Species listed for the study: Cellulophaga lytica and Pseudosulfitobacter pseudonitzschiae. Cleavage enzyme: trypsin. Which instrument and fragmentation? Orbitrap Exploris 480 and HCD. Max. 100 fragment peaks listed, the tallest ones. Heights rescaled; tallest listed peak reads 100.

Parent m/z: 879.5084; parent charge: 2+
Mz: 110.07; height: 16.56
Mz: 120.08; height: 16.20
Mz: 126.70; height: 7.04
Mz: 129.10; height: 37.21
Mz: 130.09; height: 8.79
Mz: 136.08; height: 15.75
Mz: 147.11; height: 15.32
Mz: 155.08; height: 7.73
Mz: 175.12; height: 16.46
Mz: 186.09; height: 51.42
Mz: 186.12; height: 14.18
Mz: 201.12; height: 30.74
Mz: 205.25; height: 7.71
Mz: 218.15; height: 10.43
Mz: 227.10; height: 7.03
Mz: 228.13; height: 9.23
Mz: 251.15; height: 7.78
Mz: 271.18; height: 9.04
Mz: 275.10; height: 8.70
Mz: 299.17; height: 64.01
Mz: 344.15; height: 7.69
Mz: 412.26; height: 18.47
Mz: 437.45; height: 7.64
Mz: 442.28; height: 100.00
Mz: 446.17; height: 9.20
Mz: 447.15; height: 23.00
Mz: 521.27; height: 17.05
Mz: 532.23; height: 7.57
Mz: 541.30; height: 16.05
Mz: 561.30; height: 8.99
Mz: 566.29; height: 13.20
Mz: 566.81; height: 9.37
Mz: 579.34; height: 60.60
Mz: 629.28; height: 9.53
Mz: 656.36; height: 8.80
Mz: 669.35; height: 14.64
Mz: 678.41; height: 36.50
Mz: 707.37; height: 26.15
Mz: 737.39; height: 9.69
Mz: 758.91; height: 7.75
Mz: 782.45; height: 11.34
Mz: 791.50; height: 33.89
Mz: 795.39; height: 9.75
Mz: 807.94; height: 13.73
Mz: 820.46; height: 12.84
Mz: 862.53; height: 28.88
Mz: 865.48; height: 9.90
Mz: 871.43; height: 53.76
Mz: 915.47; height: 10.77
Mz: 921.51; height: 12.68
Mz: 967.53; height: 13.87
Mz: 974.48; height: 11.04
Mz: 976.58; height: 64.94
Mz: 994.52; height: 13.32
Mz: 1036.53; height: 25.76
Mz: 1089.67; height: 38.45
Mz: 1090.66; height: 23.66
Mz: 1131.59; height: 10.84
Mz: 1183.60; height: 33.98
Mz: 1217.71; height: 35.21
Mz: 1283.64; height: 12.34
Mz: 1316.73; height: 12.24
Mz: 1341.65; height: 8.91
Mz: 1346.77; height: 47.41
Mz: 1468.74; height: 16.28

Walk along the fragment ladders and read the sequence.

Taking the precursor at m/z 879.5084 with its charge of 2+, we get a neutral mass of 1757.002 Da.

Reading from the C-terminal end, the y series starts at water plus a proton (19.018):
y1 175.12: +156.10 = R
y? 442.28: +267.16 = an open gap
y? 579.34: +137.06 = H
y? 678.41: +99.07 = V
y? 791.50: +113.09 = L/I
y? 862.53: +71.03 = A
y? 976.58: +114.05 = N
y? 1089.67: +113.09 = L/I
y? 1217.71: +128.04 = Q
y? 1346.77: +129.06 = E
Subtracting the last y ion from MH+: 411.24 = an open gap

b fragments, read from the N-terminus, starting with one proton (1.007):
b2 186.09: +185.08 = tentatively A + N, or G + Q, order unknown
b3 299.17: +113.08 = L/I
b4 412.26: +113.09 = L/I
b5 541.30: +129.04 = E
b6 669.35: +128.05 = Q
b7 782.45: +113.10 = L/I
b9 967.53: +185.08 = tentatively A + N, or G + Q, order unknown
b? 1316.73: +349.20 = an open gap

So far the sequence reads <gap 185.08>LLEQLNALVH<gap 267.16>R, with masses in place of the unread parts. Each L may be isoleucine.

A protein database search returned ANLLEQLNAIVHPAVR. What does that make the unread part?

The gap of 185.08 is AN, calculated 185.080.
The gap of 267.16 is PAV, calculated 267.158.
Whole peptide: calculated 1756.995 Da, measured 1757.002.

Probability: 99%
Peaks accounted for:
110.07  immonium H
175.12  y1+
186.09  b2+
228.13  NL internal
271.18  a3+
299.17  b3+
412.26  b4+
442.28  y4+
541.30  b5+
579.34  y5+
669.35  b6+
678.41  y6+
782.45  b7+
791.50  y7+
862.53  y8+
967.53  b9+
976.58  y9+
1089.67  y10+
1217.71  y11+
1316.73  b12+
1346.77  y12+